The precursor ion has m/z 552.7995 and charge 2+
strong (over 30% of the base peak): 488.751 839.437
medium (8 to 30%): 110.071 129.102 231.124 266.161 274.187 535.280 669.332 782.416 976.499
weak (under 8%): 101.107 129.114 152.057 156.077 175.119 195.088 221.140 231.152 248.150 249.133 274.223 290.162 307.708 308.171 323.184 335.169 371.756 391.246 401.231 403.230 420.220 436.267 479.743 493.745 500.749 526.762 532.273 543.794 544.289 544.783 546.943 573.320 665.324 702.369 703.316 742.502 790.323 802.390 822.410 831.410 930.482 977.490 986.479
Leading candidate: KHGLHEEVR
Confidence: 99%
PTMs: none | Elemental formula: C47H77N17O14 | Calculated monoisotopic mass: 1103.5836 Da | Error: +0.8 ppm | Intensity explained: 75% | Cleavages seen: 8 of 8 | Organism: Akkermansia muciniphila | Order not fixed by the main ion series: none
Peak assignments: 101.11: a1; 110.07: Imm-H; 129.11: Imm-R; 175.12: y1; 195.09: internal HG; 248.15: b2-H2O; 249.13: b2-NH3; 266.16: b2; 274.19: y2; 308.17: internal HGL; 323.18: b3; 335.17: y5^2; 403.23: y3; 420.22: y7^2; 436.27: b4; 479.74: y8-H2O^2; 488.75: y8^2; 532.27: y4; 543.79: precursor-H2O^2; 544.29: precursor-NH3^2; 573.32: b5; 669.33: y5; 702.37: b6; 782.42: y6; 822.41: y7-NH3; 831.41: b7; 839.44: y7; 930.48: b8; 976.50: y8

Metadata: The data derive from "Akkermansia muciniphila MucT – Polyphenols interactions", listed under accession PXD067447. The material is from Akkermansia muciniphila ATCC BAA-835. Digestion was done with trypsin. The mass spectrometer used was Orbitrap Exploris 480, with HCD as the fragmentation method.